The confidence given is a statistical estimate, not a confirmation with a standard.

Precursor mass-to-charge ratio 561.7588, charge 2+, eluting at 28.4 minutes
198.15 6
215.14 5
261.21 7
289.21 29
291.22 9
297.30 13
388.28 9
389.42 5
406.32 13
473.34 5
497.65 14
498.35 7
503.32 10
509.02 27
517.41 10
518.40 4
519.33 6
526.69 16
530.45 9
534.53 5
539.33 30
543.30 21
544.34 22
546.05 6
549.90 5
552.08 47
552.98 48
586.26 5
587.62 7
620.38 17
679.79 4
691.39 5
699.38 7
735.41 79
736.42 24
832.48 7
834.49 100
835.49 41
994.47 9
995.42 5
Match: [Carbamidomethyl]-AC[Carbamidomethyl]VDTIDSGK
Match probability: 0.80
Also possible: something else (0.20)
Neutral mass: 1121.503 Da
Fragment assignments: [(291.22, "y3"), (406.32, "y4"), (519.33, "y5"), (620.38, "y6"), (735.41, "y7"), (834.49, "y8"), (994.47, "y9"), (497.65, "y9 2+"), (289.21, "b2"), (503.32, "b4"), (832.48, "b7"), (586.26, "b5-H2O"), (699.38, "b6-H2O"), (261.21, "a2"), (388.28, "b3 or y4-H2O"), (552.98, "precursor-H2O 2+"), (736.42, "y7 isotope"), (835.49, "y8 isotope"), (995.42, "y9 isotope")]

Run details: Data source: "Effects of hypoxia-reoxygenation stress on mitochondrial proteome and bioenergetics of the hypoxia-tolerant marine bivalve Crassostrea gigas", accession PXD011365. Species sampled: Magallana gigas. Sample conditions: material: gill mitochondria; extract: phosphoprotein-enriched mitochondrial proteins. Digestion: trypsin. Which fragmentation method? CID. Low-resolution MS/MS; allow 0.5 m/z on fragment masses.